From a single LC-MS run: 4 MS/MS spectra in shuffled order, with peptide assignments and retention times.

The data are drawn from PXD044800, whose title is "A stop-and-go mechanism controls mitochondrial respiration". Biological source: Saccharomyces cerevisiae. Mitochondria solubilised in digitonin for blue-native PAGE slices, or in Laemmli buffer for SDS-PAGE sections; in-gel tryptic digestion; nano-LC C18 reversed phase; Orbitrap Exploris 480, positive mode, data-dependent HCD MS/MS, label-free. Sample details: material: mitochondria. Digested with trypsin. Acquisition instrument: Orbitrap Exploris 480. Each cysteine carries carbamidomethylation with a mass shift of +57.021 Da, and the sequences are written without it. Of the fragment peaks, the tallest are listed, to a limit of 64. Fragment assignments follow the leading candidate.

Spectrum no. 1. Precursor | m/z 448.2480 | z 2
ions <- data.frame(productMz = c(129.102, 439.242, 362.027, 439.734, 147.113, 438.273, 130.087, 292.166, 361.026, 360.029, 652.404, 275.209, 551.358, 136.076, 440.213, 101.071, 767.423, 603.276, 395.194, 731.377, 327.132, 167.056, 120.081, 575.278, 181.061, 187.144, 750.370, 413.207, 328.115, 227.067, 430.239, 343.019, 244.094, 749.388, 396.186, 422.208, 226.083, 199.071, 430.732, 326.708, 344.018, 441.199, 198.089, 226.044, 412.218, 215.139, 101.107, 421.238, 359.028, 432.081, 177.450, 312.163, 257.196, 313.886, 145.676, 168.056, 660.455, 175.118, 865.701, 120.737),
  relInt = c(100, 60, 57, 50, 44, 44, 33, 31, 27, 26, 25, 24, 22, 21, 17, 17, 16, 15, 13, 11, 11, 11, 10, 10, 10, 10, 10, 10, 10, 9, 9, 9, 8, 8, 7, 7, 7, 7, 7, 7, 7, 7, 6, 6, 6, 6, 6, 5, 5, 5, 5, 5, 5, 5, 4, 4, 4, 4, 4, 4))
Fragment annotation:
- 101.071: a1
- 101.107: Imm-K
- 129.102: y1-H2O
- 130.087: y1-NH3
- 136.076: Imm-Y
- 147.113: y1
- 187.144: internal TL-CO
- 215.139: internal TL
- 226.083: b2-H2O
- 227.067: b2-NH3
- 244.094: b2
- 257.196: y2-H2O
- 275.209: y2
- 292.166: internal YK
- 326.708: y5(2+)
- 327.132: b3-H2O
- 328.115: b3-NH3
- 421.238: y3-NH3
- 438.273: y3
- 439.242: precursor-H2O(2+)
- 439.734: precursor-NH3(2+)
- 440.213: b4-H2O
- 441.199: b4-NH3
- 551.358: y4
- 603.276: b5-H2O
- 652.404: y5
- 731.377: b6-H2O
- 749.388: b6
- 767.423: y6
Best match: QDTLYKK
Confidence in the match: 99%
tR = 52.7 min

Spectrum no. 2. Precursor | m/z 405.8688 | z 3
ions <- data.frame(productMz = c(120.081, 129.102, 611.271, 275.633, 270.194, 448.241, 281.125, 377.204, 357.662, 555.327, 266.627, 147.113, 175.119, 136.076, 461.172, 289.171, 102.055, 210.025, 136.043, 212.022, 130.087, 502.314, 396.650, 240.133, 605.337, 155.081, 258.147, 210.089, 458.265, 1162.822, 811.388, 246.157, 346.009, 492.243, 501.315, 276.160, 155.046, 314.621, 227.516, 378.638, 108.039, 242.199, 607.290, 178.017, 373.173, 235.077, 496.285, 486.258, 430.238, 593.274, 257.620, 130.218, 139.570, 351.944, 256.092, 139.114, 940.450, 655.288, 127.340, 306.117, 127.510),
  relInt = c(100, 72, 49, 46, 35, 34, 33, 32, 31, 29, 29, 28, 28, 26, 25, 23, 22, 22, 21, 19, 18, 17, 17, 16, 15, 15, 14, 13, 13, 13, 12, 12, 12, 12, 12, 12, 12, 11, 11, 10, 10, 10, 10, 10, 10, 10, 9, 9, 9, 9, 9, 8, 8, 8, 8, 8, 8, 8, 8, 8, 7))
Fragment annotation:
- 102.055: Imm-E
- 120.081: Imm-F
- 129.102: y1-H2O
- 130.087: y1-NH3
- 147.113: y1
- 258.147: y2-H2O
- 276.160: y2
- 377.204: y3
- 448.241: y4
- 458.265: internal KESL
- 492.243: b4
- 605.337: b5
- 611.271: y5
- 811.388: y7
- 940.450: b8
Best match: FKESLM[Dioxidation]ATEK
Confidence in the match: 90%
tR = 49.6 min

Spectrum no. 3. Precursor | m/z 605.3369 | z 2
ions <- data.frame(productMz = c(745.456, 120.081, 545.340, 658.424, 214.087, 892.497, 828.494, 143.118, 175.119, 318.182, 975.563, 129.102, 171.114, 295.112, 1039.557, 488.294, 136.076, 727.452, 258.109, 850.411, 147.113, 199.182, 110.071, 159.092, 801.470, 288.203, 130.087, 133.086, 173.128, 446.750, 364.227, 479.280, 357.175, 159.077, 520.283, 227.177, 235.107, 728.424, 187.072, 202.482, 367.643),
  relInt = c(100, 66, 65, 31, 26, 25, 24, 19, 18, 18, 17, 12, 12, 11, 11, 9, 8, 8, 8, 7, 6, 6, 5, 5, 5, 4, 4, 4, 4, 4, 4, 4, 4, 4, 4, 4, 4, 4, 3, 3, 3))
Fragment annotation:
- 120.081: Imm-F
- 143.118: a2
- 171.114: b2
- 175.119: y1
- 199.182: internal II-CO
- 227.177: internal II
- 288.203: y2
- 295.112: internal FM[Oxidation]
- 318.182: b3
- 364.227: y7-H2O(2+)
- 446.750: y8(2+)
- 520.283: y9(2+)
- 545.340: y5
- 658.424: y6
- 727.452: y7-H2O
- 728.424: y7-NH3
- 745.456: y7
- 828.494: y8-CH4SO
- 892.497: y8
- 975.563: y9-CH4SO
- 1039.557: y9
Best match: GLFM[Oxidation]SIGSIIR
Confidence in the match: 99%
tR = 128.3 min

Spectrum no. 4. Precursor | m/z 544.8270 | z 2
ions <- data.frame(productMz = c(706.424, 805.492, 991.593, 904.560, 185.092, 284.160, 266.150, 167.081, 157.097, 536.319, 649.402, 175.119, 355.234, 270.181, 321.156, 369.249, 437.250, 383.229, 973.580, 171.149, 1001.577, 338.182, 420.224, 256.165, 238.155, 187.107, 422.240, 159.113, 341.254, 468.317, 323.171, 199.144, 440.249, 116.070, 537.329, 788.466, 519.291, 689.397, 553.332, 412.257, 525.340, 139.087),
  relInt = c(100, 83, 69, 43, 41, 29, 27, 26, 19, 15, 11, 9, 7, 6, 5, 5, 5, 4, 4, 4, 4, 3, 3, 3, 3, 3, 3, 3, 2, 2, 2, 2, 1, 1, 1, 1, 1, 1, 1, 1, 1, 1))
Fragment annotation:
- 157.097: a2
- 159.113: internal SV-CO
- 167.081: b2-H2O
- 171.149: internal VV-CO
- 175.119: y1
- 185.092: b2
- 187.107: internal SV
- 199.144: internal VV
- 256.165: a3
- 266.150: b3-H2O
- 270.181: internal VGI
- 284.160: b3
- 321.156: y2-NH3
- 338.182: y2
- 355.234: a4
- 369.249: internal VVGI
- 383.229: b4
- 412.257: a5
- 420.224: y3-NH3
- 422.240: b5-H2O
- 437.250: y3
- 440.249: b5
- 519.291: y4-NH3
- 525.340: a6
- 536.319: y4
- 553.332: b6
- 649.402: y5
- 689.397: y6-NH3
- 706.424: y6
- 788.466: y7-NH3
- 805.492: y7
- 904.560: y8
- 973.580: y9-H2O
- 991.593: y9
Best match: PSVVGIVVYR
Confidence in the match: 99%
tR = 138.6 min